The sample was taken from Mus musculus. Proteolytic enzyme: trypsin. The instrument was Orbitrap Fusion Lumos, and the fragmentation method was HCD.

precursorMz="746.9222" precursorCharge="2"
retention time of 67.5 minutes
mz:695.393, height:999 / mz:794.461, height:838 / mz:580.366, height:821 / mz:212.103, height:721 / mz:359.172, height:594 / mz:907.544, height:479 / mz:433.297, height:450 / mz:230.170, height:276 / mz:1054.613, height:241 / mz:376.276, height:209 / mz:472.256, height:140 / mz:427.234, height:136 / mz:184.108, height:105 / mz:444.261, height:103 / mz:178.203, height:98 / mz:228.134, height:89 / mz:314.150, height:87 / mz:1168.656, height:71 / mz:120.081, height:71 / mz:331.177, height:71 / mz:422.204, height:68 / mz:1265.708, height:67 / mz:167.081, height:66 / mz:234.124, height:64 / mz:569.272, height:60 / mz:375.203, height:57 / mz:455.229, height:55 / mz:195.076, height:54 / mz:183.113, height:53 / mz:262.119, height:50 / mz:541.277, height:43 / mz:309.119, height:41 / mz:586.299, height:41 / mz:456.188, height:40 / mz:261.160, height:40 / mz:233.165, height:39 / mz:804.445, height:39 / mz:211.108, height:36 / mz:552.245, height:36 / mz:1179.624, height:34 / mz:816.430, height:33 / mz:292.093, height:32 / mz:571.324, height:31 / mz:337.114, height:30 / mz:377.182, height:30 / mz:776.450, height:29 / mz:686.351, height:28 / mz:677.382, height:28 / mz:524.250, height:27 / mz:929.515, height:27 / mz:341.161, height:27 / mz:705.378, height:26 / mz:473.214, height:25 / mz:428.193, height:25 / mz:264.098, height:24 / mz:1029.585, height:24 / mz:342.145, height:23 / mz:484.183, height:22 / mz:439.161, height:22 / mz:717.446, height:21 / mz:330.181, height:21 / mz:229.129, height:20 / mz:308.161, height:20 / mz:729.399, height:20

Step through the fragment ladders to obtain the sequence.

Precursor record: m/z 746.9222 | charge 2+ | neutral mass 1491.830 Da.

Take water plus a proton (19.018) as the start and read the y series from the C-terminus:
y1 376.276: +357.258 = K(+229.16)
y2 433.297: +57.021 = G
y3 580.366: +147.069 = F
y4 695.393: +115.027 = D
y5 794.461: +99.068 = V
y6 907.544: +113.083 = L/I
y7 1054.613: +147.069 = F
y8 1168.656: +114.043 = N
y9 1265.708: +97.052 = P
End of the y ladder to MH+: 227.13 = tentatively A + R, or L/I + N, or Q + V, order unknown

Reading from the N-terminal end, the b series starts at a proton (1.007):
b2 228.134: +227.127 = tentatively A + R, or L/I + N, or Q + V, order unknown
b ion 586.299: +358.165 = a gap of unknown composition

So far the sequence reads [gap 227.127]PNFLVDFGK[TMT6plex], with masses in place of the unread parts. I and L are not distinguished.

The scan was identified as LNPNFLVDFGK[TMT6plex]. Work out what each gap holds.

LN weighs 227.127, for the gap of 227.127.
Peptide mass: 1491.829 Da (calculated).

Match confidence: very strong, 99%
Assigned peaks:
695.393	y4+
794.461	y5+
580.366	y3+
212.103	int NP
359.172	int PNF
907.544	y6+
433.297	y2+
230.170	cleaved tag
1054.613	y7+
376.276	y1+
472.256	int PNFL
184.108	int NP-CO
228.134	b2+
1168.656	y8+
120.081	immonium F
422.204	b4-NH3+
1265.708	y9+
234.124	int NF-CO
569.272	b5-NH3+
375.203	int NFL
262.119	int NF
586.299	b5+
261.160	int FL
233.165	int FL-CO
211.108	b2-NH3+
571.324	int PNFLV
776.450	y5-H2O+
686.351	int PNFLVD
677.382	y4-H2O+
473.214	int NPNF
308.161	b3-NH3+